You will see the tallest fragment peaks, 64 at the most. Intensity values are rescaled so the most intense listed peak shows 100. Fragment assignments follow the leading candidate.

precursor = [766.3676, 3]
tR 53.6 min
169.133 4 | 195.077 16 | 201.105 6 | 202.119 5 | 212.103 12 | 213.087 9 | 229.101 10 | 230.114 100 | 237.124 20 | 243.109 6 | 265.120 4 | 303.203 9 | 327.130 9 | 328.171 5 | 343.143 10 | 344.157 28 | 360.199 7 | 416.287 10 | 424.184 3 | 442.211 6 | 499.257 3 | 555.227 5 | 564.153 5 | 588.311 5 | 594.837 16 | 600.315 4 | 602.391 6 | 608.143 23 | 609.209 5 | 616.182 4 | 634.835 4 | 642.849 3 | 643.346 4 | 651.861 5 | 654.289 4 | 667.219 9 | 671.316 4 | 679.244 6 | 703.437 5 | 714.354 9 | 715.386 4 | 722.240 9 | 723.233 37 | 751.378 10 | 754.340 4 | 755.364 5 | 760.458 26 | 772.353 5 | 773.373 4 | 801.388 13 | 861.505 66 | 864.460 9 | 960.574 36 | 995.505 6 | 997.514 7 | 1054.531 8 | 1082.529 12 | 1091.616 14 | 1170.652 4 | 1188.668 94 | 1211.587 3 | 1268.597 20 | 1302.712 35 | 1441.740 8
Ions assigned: 600.315: y6 | 714.354: y8 +GG | 801.388: y9 +S | 997.514: y11 +PV | 499.257: y11^2+ | 1054.531: y12 +G | 772.353: b8 | 442.211: y10-NH3^2+ | 754.340: b8-H2O
Ranking:
* TGSETPQAPMSGVGPVSGGPGGFGR[Label:13C(6)15N(4)]	75%
* none of these	25%
Measured neutral mass: 2296.081 Da

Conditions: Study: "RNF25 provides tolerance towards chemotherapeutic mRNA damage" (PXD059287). Biological source: Homo sapiens. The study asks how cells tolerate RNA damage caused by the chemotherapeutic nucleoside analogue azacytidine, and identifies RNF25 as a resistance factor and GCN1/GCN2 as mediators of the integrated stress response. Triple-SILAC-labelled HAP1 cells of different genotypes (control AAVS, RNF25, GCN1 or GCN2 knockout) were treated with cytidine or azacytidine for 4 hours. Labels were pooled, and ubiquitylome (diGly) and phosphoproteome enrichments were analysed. Sample details: strain: HAP1; material: cells; dose: 5 µM; time: 4 hours; extract: diGly (ubiquitin remnant) peptide enrichment. The proteins had been digested by trypsin. Precursors were fragmented using HCD; instrument: Q Exactive Plus.